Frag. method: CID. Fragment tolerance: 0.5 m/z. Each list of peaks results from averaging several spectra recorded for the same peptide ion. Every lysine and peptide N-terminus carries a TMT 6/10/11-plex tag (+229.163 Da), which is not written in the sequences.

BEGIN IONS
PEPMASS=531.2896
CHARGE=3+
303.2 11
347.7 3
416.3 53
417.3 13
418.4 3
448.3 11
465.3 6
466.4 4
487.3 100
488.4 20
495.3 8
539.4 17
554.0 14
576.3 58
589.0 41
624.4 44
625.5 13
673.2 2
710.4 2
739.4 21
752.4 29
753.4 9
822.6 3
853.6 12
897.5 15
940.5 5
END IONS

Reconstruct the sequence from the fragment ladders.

A neutral mass of 1590.847 Da follows from the precursor at m/z 531.2896 with charge 3+.

In the y series, reading runs from the C-terminus and begins at water plus a proton (19.018):
y? 303.2: +284.2 = possibly F + H, or H + M(+15.99), or Q + R (order not shown)
y? 416.3: +113.1 = L/I
y? 487.3: +71.0 = A
y? 624.4: +137.1 = H
y? 752.4: +128.0 = possibly Q, or A + G (order not shown)
y? 853.6: +101.2 = T
Final y -> MH+: 738.3 = an unresolved gap

b ions, from the N-terminus, starting at a proton (1.007):
b2 448.3: +447.3 = possibly A + F, or A + M(+15.99), or C + D, or M + S, after taking off the terminal +229.16 (order not shown)
b3 576.3: +128.0 = Q
b4 739.4: +163.1 = Y
b6 897.5: +158.1 = possibly A + S, or G + T (order not shown)

Between the cleavages of b 897.5 and y 752.4, by the precursor mass: 57.0 = G
Between the cleavages of b 897.5 and y 624.4, by the precursor mass: 71.0 = A

Combined: [gap 447.3]QYTGAHAL[gap 284.2]. These steps give only the mass of each gap. L is written for L/I.

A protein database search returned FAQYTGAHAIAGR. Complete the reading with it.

(tmt)-FA weighs 447.268, for the gap of 447.3.
AGR weighs 284.160, for the gap of 284.2.
Peptide mass: 1590.847 Da (calculated).

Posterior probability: 0.99
What each peak is: {"y5": 487.3, "b3": 576.3, "y4": 416.3, "y6": 624.4, "b9²⁺": 589.0, "y8": 752.4, "b4": 739.4, "y5 13C": 488.4, "b6": 897.5, "y6 13C": 625.5, "y4 13C": 417.3, "y9": 853.6, "y3": 303.2, "b2": 448.3, "y8 13C": 753.4, "a7": 940.5, "b5-H2O": 822.6}